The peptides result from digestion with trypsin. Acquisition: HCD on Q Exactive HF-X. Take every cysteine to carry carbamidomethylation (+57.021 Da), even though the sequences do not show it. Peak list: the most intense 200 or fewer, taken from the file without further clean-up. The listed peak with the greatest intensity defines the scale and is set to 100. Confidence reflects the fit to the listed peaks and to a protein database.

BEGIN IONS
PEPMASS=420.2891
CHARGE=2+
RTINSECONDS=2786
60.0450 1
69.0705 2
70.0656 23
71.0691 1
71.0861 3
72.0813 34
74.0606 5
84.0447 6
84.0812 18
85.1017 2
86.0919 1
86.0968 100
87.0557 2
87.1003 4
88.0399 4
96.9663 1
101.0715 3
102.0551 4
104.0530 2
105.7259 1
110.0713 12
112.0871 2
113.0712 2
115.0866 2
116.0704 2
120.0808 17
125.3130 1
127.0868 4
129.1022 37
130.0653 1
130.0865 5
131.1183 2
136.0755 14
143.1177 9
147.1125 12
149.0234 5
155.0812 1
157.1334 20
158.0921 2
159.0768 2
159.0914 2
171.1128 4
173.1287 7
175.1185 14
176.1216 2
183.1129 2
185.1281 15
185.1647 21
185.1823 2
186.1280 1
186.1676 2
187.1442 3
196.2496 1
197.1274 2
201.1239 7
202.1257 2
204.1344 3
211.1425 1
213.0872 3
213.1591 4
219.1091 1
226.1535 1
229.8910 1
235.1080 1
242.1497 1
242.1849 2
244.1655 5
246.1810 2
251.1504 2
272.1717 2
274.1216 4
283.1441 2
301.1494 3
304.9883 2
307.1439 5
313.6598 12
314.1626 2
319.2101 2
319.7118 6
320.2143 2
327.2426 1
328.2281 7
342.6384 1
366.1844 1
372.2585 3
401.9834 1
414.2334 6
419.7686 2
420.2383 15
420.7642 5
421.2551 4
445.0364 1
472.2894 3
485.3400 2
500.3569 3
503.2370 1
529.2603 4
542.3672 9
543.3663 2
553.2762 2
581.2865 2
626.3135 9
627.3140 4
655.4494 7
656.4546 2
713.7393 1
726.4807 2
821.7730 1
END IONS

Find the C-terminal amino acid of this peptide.
Lysine (K)

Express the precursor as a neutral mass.
838.564 Da; that is (m/z − 1.00728) times 2.

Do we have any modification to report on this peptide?
No, nothing to report.

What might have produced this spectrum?
LALGLKPK - very high

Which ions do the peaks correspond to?
mz,ion
147.1125,y1
244.1655,y2
372.2585,y3
485.3400,y4
542.3672,y5
655.4494,y6
328.2281,y6++
726.4807,y7
185.1281,b2
129.1022,y1-H2O
130.0865,y1-NH3
226.1535,y2-H2O
319.7118,y6-NH3++
157.1334,a2
242.1497,internal ALG
70.0656,P immonium
84.0812,K-NH3 immonium
86.0968,L/I immonium
71.0691,P immonium isotope
87.1003,L/I immonium isotope
320.2143,y6-NH3++ isotope
543.3663,y5 isotope
656.4546,y6 isotope

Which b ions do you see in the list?
b2.